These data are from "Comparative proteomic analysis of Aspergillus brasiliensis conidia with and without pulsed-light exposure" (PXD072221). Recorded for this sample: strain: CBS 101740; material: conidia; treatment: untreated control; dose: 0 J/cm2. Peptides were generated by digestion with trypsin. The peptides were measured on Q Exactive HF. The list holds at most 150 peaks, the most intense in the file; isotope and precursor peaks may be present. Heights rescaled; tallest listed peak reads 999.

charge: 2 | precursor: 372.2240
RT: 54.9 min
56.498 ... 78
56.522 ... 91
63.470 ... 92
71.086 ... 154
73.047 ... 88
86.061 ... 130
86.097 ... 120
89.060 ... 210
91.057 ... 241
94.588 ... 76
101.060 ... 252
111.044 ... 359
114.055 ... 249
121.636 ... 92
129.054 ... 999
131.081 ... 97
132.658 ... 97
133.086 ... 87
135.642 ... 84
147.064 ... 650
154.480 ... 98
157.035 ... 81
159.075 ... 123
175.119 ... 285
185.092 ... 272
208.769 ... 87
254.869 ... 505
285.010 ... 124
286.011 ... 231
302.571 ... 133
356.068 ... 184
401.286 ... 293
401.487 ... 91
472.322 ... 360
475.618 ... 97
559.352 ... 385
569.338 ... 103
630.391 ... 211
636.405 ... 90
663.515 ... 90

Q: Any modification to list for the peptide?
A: Yes, the following: acetylation on the N-terminus.

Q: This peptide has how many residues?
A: The peptide has 7 residues.

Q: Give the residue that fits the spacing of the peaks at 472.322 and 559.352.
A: With a residue mass of 87.032, serine (S) matches the gap of 87.030.

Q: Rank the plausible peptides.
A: [Acetyl]-AASALLR, 99%

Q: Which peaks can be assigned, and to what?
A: 175.12 y1+ | 401.29 y3+ | 472.32 y4+ | 559.35 y5+ | 630.39 y6+ | 114.06 b1+ | 185.09 b2+ | 86.06 a1+ | 86.10 immonium L/I